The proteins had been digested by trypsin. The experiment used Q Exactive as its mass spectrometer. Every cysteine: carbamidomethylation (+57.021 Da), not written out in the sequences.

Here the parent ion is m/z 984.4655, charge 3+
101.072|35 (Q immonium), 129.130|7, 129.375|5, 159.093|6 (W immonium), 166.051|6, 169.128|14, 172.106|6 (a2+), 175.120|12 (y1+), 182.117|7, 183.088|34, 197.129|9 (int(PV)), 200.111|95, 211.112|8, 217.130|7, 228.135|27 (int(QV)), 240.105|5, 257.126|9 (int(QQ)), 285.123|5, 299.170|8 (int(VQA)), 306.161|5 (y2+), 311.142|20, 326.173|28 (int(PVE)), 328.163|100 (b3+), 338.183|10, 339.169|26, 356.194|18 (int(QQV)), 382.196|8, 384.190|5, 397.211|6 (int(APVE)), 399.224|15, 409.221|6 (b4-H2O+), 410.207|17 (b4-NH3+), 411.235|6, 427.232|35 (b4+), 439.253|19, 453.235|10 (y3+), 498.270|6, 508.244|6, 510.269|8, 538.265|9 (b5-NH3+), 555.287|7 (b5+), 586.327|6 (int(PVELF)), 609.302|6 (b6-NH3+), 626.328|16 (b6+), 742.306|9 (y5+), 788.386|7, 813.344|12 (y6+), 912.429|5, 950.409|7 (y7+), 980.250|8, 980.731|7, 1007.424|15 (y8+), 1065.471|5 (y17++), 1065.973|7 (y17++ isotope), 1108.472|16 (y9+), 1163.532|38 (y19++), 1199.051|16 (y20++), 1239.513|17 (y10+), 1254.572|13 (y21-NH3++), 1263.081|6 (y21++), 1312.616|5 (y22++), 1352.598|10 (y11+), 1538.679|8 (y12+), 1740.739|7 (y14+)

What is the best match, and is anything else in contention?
{"AQQVQAPVELFSDWLMTGHACEFMR": "confident"}